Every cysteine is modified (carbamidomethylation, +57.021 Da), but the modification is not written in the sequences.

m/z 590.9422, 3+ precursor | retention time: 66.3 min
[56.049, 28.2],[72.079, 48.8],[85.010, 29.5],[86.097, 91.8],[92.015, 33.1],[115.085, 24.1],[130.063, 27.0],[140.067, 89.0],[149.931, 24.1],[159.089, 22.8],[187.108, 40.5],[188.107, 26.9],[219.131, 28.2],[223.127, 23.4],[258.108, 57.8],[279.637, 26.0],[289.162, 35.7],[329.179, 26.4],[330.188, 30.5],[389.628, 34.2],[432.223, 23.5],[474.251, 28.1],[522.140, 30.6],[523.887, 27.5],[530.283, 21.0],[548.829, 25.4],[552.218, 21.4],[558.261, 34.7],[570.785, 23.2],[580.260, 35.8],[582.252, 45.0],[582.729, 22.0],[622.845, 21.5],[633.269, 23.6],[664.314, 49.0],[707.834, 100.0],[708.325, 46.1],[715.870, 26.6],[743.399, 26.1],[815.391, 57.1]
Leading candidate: AADVSDIAHICAEGWR
Estimated confidence: possible, 60%
Not ruled out: something unlisted, possible, 40%
Matched peaks: 72.079 = imm(V), 86.097 = imm(L/I), 115.085 = a2, 258.108 = b3, 664.314 = y11^2, 707.834 = y12^2

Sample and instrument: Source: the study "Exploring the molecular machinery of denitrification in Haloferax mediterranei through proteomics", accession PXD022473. Organism(s): Haloferax mediterranei ATCC 33500. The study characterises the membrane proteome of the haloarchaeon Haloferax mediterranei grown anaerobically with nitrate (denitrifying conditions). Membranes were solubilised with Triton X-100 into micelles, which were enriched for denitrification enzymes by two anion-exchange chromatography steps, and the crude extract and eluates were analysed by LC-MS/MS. Conditions of this sample: strain: R-4 (ATCC 33500); material: membrane fraction (detergent micelles); genotype: wild type; treatment: anaerobic with 50 mM nitrate (denitrifying); time: 6 days anaerobic incubation; medium: 20% salt water with 0.5% yeast extract; extract: Triton X-100 solubilised membrane proteins; method: reversed-phase peptide LC, positive ESI QTOF, Auto MS/MS. The proteins underwent trypsin digestion. Which fragmentation method? CID.